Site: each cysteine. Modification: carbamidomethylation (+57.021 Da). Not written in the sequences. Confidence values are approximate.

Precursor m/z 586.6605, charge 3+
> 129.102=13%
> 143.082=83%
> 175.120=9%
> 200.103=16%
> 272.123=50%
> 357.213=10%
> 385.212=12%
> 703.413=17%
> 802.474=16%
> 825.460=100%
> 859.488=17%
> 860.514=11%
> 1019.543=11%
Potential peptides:
#1 AAEILAAVGHPGGPLTQR, probability 90%
Formula: C77H128N24O23; Calculated mass: 1756.9584 Da; Mass error: +0.7 ppm; Share of listed intensity explained: 75%; Order not shown by the fragments: L5-V8, G9-H10, P11-Q17
Fragment annotation:
143.08  b2
175.12  y1
272.12  b3
357.21  a4
385.21  b4
825.46  y8
1019.54  y10

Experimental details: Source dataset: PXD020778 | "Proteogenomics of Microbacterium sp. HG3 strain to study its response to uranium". Source species: Microbacterium sp. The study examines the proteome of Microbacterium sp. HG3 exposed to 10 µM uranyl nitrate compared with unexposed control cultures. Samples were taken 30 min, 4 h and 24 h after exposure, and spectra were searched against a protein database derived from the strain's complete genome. Recorded for this sample: strain: HG3. Enzyme: trypsin. Instrument = Q Exactive HF.